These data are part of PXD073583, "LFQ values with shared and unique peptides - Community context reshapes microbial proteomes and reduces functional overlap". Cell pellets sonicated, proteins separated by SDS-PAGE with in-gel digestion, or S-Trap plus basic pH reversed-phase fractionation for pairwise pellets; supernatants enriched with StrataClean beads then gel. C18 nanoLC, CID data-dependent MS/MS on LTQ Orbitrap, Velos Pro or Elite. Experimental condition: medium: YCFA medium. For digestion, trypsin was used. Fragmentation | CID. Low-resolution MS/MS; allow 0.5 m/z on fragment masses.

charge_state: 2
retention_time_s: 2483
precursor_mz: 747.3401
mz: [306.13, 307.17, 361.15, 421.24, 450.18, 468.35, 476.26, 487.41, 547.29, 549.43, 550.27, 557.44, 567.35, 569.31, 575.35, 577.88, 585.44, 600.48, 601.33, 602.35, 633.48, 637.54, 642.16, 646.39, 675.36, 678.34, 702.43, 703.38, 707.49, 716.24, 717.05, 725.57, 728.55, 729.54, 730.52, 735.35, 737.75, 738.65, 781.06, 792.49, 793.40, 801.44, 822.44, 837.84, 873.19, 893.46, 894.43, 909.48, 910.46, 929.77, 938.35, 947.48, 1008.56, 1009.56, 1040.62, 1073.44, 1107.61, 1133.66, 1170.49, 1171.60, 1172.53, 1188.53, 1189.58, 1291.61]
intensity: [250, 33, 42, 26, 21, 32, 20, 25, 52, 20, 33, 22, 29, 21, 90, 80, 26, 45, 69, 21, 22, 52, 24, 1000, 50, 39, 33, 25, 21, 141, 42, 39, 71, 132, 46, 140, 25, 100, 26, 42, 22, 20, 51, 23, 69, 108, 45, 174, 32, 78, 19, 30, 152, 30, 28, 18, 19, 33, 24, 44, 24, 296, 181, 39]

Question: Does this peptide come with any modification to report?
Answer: Yes. The peptide carries the following: cyclisation to pyroglutamate on the N-terminus.

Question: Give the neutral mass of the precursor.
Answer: Take the m/z, subtract 1.00728, multiply what remains by 2, and you get 1492.666 Da.

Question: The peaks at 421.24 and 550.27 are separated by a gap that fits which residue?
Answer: For a gap of 129.03, the match is glutamate (E), with residue mass 129.04.

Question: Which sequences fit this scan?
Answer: [Gln->pyro-Glu]-QVENFTNKEDMR (99%)

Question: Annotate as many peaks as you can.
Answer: {"y2": 306.13, "y3": 421.24, "y4": 550.27, "y5": 678.34, "y6": 792.49, "y7": 893.46, "y8": 1040.62, "y9^2": 577.88, "b5": 601.33, "b6": 702.43, "b9": 1073.44, "b10": 1188.53, "b10-H2O": 1170.49, "b10-NH3": 1171.60, "a11": 1291.61, "prec-H2O^2": 738.65, "b5 iso1": 602.35, "y6 iso1": 793.40, "y7 iso1": 894.43, "b10-NH3 iso1": 1172.53, "b10 iso1": 1189.58}

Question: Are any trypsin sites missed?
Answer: 1 in total, after K8.

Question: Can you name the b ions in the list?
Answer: b5, b6, b9 and b10.